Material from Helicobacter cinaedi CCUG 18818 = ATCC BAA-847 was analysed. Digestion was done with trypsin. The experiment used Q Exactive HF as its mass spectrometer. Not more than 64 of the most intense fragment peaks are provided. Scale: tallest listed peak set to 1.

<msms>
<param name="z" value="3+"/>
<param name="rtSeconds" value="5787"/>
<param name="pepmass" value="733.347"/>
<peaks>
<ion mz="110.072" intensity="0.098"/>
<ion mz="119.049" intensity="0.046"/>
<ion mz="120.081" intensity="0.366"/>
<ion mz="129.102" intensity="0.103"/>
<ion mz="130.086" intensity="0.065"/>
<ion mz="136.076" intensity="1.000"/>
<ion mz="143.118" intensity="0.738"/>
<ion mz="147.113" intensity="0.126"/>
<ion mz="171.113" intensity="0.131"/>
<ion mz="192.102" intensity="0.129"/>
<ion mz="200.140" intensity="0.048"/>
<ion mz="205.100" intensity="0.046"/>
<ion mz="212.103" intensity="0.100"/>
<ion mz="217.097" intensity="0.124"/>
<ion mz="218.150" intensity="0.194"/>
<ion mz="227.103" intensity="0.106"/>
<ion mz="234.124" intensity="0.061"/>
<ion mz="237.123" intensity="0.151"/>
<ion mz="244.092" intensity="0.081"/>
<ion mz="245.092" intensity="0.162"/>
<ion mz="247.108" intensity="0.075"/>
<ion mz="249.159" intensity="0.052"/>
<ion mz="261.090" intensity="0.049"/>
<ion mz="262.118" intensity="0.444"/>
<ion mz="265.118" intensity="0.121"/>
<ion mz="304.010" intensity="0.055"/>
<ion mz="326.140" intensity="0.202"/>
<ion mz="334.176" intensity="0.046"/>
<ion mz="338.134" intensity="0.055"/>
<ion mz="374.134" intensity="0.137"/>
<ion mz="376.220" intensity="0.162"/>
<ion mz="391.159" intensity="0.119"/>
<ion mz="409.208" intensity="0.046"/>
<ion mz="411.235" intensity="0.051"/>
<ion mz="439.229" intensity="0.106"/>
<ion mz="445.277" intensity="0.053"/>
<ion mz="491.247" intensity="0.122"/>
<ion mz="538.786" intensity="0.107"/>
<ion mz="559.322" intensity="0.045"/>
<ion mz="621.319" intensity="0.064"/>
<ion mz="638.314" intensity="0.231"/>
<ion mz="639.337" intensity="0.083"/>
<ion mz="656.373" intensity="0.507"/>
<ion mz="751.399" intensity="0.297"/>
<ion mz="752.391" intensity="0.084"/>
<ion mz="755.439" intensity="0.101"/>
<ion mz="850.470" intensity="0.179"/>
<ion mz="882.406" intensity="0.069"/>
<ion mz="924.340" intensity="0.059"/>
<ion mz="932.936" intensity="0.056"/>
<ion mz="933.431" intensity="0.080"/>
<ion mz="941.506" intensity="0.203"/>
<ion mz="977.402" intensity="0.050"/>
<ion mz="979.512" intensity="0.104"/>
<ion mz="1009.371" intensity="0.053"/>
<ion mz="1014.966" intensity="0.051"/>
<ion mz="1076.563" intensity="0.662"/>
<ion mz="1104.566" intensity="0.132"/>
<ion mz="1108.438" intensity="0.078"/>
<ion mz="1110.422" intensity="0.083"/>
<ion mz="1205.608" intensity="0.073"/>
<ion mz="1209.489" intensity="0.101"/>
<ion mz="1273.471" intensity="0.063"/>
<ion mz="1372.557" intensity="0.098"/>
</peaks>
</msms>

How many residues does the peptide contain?
19 residues.

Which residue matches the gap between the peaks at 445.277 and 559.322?
It works out to 114.045, which fits asparagine (N) (residue mass 114.043).

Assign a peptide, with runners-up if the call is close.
{"GIYTMEFDHYGEVPNNIAK": 0.99}

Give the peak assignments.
{"immonium H": 110.072, "immonium F": 120.081, "y1-H2O": 129.102, "y1-NH3": 130.086, "immonium Y": 136.076, "a2": 143.118, "y1": 147.113, "b2": 171.113, "y2-H2O": 200.140, "int(PN)": 212.103, "y2": 218.150, "int(YT-CO)": 237.123, "int(YT-H2O)": 247.108, "int(ME)": 261.090, "int(YT)": 265.118, "b3": 334.176, "int(PNNI)": 439.229, "y4": 445.277, "y5": 559.322, "y11^2+": 621.319, "y6": 656.373, "y7": 755.439, "y15^2+": 882.406, "y16^2+": 932.936, "y16^2+ isotope": 933.431, "y9": 941.506, "y10": 1104.566}
Looks chimeric with: FNEPEVLFDTGAK, 2+, precursor 733.86. Ions: b2 262.118, y4 376.220, b3 391.159, y5 491.247, y6 638.314, y7 751.399, y8 850.470, y9 979.512, y10 1076.563, y11 1205.608